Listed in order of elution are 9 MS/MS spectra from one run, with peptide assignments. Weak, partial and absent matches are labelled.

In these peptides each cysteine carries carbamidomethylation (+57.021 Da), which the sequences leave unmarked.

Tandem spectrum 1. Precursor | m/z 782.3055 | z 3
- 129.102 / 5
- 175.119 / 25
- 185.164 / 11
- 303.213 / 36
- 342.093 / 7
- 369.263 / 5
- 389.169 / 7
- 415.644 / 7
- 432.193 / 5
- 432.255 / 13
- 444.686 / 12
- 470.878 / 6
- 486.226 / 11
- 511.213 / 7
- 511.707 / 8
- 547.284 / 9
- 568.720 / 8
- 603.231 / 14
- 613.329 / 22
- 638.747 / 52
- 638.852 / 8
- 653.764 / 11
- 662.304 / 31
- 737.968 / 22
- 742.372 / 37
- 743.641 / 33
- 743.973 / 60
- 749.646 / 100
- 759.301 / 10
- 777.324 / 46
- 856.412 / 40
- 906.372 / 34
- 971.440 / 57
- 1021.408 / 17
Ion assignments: y1 (175.119) | y2 (303.213) | y3 (432.255) | y4 (547.284) | y5 (662.304) | y6 (777.324) | y6++ (389.169) | y7 (906.372) | y8 (1021.408) | y8++ (511.213) | y9++ (568.720) | b3 (369.263) | b5 (613.329) | b6 (742.372) | b7 (856.412) | b8 (971.440) | b8++ (486.226) | y7-H2O++ (444.686) | y10-H3PO4++ (603.231) | y11-H3PO4++ (638.747) | a2 (185.164) | p-H3PO4+++ (749.646)
ID: LVREDENDAS[Phospho]DDEDDDEKR, 0.99

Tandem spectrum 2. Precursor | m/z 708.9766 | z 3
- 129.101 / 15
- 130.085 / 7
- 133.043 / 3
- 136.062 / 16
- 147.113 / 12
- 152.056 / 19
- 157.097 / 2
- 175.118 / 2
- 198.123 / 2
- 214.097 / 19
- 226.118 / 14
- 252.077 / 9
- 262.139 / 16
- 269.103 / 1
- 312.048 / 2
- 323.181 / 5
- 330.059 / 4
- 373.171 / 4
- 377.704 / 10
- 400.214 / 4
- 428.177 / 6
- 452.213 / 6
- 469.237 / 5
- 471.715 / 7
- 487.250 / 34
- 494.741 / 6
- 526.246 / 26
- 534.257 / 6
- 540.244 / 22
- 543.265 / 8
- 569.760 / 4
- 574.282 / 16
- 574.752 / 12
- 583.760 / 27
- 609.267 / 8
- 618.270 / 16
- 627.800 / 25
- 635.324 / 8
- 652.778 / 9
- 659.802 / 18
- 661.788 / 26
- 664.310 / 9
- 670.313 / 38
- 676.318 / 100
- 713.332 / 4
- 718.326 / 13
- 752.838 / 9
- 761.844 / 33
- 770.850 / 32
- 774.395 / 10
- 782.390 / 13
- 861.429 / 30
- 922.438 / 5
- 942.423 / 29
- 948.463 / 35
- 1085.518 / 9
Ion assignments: y1 (147.113) | y2 (262.139) | y4 (487.250) | y5 (574.282) | y7 (774.395) | y8 (861.429) | y9 (948.463) | y10 (1085.518) | y10++ (543.265) | y1-H2O (129.101) | y1-NH3 (130.085) | y3-NH3 (373.171) | y4-H2O (469.237) | y10-H2O++ (534.257) | b3-H3PO4 (323.181) | b6-H3PO4 (635.324) | b7-H3PO4 (782.390) | b8-H3PO4 (942.423) | b8-H3PO4++ (471.715) | b9-H3PO4++ (540.244) | b10-H3PO4++ (583.760) | b14-H3PO4++ (770.850) | p-H3PO4+++ (676.318) | int. PQ-CO (198.123) | int. PQ (226.118) | int. SPQD (428.177) | imm C(cam) (133.043)
ID: S[Phospho]PRPQSFCHSSSISPQDK, 0.95; SPRPQS[Phospho]FCHSSSISPQDK, 0.05

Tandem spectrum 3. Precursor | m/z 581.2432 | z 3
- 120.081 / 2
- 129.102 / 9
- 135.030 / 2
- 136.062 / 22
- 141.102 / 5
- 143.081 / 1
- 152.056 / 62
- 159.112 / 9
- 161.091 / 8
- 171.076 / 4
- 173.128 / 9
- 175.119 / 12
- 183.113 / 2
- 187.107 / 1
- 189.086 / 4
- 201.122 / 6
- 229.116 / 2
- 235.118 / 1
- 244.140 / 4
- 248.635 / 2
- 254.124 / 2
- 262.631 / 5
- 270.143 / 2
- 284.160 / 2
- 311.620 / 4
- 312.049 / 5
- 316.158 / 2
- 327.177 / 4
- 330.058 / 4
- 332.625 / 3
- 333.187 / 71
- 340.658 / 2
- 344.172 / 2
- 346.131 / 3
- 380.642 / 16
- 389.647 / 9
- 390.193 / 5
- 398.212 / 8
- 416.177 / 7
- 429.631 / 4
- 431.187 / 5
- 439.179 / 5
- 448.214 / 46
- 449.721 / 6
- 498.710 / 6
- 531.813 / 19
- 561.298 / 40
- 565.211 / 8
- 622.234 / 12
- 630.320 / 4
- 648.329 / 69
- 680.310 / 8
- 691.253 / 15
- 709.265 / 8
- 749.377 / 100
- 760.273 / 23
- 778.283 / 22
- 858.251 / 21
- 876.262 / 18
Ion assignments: y1 (175.119) | y3 (333.187) | y4 (448.214) | y5 (561.298) | y6 (648.329) | y7 (749.377) | b2 (244.140) | y3-NH3 (316.158) | y4-NH3 (431.187) | y6-H2O (630.320) | b3-H3PO4 (327.177) | b4-H3PO4 (398.212) | b5-H3PO4 (565.211) | b6-H3PO4 (622.234) | b6-H3PO4++ (311.620) | b7-H3PO4 (709.265) | b8-H2O (876.262) | b10-H3PO4++ (498.710) | int. SV-CO (159.112) | int. TS-CO (161.091) | int. TS-H2O (171.076) | int. VT-CO (173.128) | int. VT-H2O (183.113) | int. SV (187.107) | int. TS (189.086) | int. VT (201.122) | int. LD (229.116)
ID: SRT[Phospho]AS[Phospho]GSSVTSLDGTR, 0.80; S[Phospho]RTAS[Phospho]GSSVTSLDGTR, 0.15

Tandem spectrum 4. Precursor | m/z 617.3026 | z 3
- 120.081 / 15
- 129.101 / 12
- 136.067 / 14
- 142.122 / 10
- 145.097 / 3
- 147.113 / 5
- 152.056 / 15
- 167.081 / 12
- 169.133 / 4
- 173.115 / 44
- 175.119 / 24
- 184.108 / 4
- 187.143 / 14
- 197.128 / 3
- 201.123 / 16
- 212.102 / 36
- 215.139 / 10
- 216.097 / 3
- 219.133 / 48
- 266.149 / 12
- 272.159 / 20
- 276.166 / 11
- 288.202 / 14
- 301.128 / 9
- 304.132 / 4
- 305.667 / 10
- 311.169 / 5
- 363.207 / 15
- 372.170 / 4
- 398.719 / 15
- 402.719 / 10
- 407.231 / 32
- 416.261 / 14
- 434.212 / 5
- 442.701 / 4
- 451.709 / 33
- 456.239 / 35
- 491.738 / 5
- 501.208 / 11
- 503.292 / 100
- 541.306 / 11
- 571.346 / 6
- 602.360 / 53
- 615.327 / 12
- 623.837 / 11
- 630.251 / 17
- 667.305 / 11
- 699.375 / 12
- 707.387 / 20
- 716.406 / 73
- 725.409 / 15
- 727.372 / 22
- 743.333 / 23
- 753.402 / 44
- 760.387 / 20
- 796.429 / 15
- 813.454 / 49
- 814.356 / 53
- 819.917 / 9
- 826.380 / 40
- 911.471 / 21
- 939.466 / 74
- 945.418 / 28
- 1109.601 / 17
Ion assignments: y1 (175.119) | y2 (288.202) | y3 (416.261) | y4 (503.292) | y5 (602.360) | y6 (716.406) | y7 (813.454) | y7++ (407.231) | b2 (215.139) | y6-NH3 (699.375) | y7-NH3 (796.429) | y7-NH3++ (398.719) | y11-H3PO4 (1109.601) | y12-H3PO4++ (623.837) | y15-H3PO4++ (819.917) | b2-H2O (197.128) | b8-H3PO4 (826.380) | b9-H3PO4 (939.466) | a2 (187.143) | int. PN-CO (184.108) | int. PN (212.102) | int. SQ (216.097) | int. YH (301.128) | int. PNV (311.169)
ID: LTQYHGGS[Phospho]LPNVSQLR, 0.99

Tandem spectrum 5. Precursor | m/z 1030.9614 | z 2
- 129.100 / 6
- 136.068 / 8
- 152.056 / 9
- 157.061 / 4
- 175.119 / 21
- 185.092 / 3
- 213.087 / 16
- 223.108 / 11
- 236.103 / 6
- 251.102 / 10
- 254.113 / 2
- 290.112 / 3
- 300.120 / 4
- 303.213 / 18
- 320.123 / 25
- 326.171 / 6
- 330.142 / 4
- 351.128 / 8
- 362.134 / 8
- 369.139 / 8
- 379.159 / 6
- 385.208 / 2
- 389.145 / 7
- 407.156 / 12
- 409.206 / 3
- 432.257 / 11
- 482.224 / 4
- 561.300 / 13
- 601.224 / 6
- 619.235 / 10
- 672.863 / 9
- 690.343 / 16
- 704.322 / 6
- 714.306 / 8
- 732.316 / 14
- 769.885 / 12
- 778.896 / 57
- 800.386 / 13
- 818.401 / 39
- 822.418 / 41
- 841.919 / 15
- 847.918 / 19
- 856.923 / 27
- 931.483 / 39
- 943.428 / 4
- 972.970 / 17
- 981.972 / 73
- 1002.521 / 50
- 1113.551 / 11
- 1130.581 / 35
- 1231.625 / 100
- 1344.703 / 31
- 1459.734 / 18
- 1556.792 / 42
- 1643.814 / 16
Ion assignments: y1 (175.119) | y2 (303.213) | y3 (432.257) | y4 (561.300) | y5 (690.343) | y6 (818.401) | y7 (931.483) | y8 (1002.521) | y9 (1130.581) | y10 (1231.625) | y11 (1344.703) | y11++ (672.863) | y12 (1459.734) | y13 (1556.792) | y13++ (778.896) | y14 (1643.814) | y14++ (822.418) | b2 (251.102) | y6-H2O (800.386) | y9-NH3 (1113.551) | y13-H2O++ (769.885) | y15-H3PO4++ (856.923) | b3-H3PO4 (320.123) | b4-H3PO4 (407.156) | b6-H3PO4 (619.235) | b7-H3PO4 (732.316) | a2 (223.108) | p-H3PO4++ (981.972) | int. SP (185.092) | int. PD (213.087) | int. SPD (300.120) | int. PDI (326.171)
ID: SYS[Phospho]SPDITQAIQEEEKR, 0.95

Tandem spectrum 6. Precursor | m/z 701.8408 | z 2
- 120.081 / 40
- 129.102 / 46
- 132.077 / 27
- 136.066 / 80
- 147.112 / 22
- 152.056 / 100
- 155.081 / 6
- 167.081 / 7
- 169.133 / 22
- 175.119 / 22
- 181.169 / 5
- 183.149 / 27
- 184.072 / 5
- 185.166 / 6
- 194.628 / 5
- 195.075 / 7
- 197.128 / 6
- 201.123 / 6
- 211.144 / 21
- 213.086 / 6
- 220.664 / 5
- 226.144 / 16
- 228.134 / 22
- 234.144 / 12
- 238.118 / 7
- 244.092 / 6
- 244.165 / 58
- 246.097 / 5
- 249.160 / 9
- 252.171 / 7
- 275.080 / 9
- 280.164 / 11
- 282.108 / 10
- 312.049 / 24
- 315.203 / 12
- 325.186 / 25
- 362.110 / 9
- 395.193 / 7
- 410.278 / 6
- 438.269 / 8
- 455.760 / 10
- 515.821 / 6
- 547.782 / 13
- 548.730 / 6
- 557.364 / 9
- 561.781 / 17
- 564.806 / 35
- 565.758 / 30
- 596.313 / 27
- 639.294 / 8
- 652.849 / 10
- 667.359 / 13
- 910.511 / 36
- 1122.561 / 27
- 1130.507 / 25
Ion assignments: y1 (147.112) | y2 (244.165) | y3 (315.203) | y8 (910.511) | y8++ (455.760) | b2 (211.144) | y1-H2O (129.102) | y4-H2O (410.278) | y6-NH3++ (325.186) | y10-H3PO4++ (547.782) | y11-H3PO4++ (596.313) | b3-H3PO4 (280.164) | b4-H3PO4 (395.193) | a2 (183.149) | p-H3PO4++ (652.849) | int. PFTHLA (667.359) | imm F (120.081)
ID: LPS[Phospho]DPFTHLAPK, 0.99

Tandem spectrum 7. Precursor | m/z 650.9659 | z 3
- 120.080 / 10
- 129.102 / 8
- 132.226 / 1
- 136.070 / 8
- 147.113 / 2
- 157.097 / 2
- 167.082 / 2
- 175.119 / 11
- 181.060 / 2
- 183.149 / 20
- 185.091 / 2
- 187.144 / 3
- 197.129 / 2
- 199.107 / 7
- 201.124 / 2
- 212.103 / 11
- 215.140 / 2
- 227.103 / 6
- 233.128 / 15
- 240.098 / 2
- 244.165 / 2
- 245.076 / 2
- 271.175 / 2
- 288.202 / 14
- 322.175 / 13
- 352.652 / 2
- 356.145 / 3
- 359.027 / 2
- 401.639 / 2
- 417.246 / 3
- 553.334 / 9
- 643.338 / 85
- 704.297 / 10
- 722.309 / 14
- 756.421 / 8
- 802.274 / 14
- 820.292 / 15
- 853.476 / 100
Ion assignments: y1 (175.119) | y2 (288.202) | y3 (417.246) | y5 (643.338) | y5++ (322.175) | y6 (756.421) | y7 (853.476) | b2 (212.103) | y2-NH3 (271.175) | b8-H2O (820.292) | int. PS-CO (157.097) | int. PS-H2O (167.082) | int. PS (185.091) | int. PE-CO (199.107) | int. PE (227.103) | int. PEE (356.145)
ID: PNPSSTSS[Phospho]PYPLPEEIR, 0.40; PNPSSTS[Phospho]SPYPLPEEIR, 0.15; PNPS[Phospho]STSSPYPLPEEIR, 0.15; PNPSS[Phospho]TSSPYPLPEEIR, 0.10

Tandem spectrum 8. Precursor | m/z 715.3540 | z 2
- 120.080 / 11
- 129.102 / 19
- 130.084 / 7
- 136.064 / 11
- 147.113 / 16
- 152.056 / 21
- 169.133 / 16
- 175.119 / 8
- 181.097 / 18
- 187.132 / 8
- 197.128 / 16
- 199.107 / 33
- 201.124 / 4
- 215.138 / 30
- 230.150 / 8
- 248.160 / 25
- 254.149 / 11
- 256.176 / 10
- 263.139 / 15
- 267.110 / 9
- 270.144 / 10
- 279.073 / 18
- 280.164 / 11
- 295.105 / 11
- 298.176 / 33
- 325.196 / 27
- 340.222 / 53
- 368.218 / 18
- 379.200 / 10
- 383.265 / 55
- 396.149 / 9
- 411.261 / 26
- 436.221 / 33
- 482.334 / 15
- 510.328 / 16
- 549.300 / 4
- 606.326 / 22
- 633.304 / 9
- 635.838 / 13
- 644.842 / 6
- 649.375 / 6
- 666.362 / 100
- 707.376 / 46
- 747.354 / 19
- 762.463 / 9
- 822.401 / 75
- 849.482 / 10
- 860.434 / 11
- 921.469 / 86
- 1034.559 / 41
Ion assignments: y1 (147.113) | y2 (248.160) | y3 (379.200) | y4 (436.221) | y5 (549.300) | y6 (606.326) | y7 (707.376) | y8 (822.401) | y9 (921.469) | y10 (1034.559) | b2 (295.105) | b3 (396.149) | y1-H2O (129.102) | y2-H2O (230.150) | b2-H3PO4 (197.128) | b3-H3PO4 (298.176) | b4-H3PO4 (411.261) | b5-H3PO4 (510.328) | a2 (267.110) | p-H3PO4++ (666.362) | int. LT (215.138)
ID: T[Phospho]LTIVDTGIGMTK, 0.80; TLT[Phospho]IVDTGIGMTK, 0.10; TLT[Phospho]LVDTGIGMTK, 0.10

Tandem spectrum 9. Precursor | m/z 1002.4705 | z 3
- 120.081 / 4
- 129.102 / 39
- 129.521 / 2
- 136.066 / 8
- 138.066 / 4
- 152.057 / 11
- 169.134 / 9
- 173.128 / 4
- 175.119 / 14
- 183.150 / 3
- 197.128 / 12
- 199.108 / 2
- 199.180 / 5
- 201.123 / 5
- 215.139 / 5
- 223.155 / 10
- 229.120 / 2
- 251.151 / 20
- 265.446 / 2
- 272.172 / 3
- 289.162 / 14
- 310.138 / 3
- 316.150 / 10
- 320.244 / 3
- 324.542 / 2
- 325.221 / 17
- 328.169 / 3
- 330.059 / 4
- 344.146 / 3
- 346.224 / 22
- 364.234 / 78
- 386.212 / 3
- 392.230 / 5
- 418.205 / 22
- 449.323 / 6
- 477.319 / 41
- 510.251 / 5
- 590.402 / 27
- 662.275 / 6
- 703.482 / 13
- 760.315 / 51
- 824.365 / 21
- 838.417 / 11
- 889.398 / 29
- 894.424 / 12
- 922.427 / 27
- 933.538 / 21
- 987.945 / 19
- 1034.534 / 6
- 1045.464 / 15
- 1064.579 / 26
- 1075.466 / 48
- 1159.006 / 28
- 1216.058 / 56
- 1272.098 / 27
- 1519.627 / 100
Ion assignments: y1 (175.119) | y2 (289.162) | y3 (418.205) | y5 (662.275) | y8 (889.398) | y10 (1075.466) | b3 (364.234) | b4 (477.319) | b5 (590.402) | b6 (703.482) | b8 (933.538) | b9 (1064.579) | y14-H3PO4 (1519.627) | y14-H3PO4++ (760.315) | y15-H3PO4++ (824.365) | y17-H3PO4++ (922.427) | y18-H3PO4++ (987.945) | y19-H3PO4++ (1045.464) | y22-H3PO4++ (1216.058) | b3-H2O (346.224) | a2 (199.180) | a4 (449.323) | int. PV-CO (169.134) | int. PV (197.128) | int. LD-CO (201.123) | int. LH-CO (223.155) | int. LD (229.120) | int. LH (251.151) | int. PVK (325.221) | int. MPV (328.169) | int. LDD (344.146)
ID: LLHLLLDDMPVKPYS[Phospho]DGEGGIEDENR, 0.99

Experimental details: The analysed material came from Homo sapiens. Sample conditions: material: cancer cell line. Proteins were cut into peptides with trypsin. Note that the instrument was Q Exactive Plus.